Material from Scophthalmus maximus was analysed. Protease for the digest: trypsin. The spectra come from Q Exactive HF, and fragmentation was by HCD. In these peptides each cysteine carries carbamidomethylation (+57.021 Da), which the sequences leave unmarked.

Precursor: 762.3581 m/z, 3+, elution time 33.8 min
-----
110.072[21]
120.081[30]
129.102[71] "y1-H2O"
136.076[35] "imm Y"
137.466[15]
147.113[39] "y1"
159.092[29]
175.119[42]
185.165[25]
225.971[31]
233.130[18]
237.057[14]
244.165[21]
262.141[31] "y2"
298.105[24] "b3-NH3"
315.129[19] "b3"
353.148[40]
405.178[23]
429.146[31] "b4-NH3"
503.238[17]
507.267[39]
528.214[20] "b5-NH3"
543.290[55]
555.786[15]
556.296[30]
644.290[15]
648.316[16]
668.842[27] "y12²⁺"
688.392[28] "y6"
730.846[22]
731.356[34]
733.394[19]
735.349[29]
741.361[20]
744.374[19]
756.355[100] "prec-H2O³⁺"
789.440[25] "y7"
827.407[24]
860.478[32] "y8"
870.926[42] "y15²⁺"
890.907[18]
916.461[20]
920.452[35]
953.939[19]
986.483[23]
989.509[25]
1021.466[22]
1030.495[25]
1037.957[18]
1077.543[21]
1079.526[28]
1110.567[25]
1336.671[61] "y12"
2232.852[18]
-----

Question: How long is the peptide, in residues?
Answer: Residues: 20.

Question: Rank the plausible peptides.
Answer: QGEMVM[Oxidation]EKPYSEATAELIDK [99%]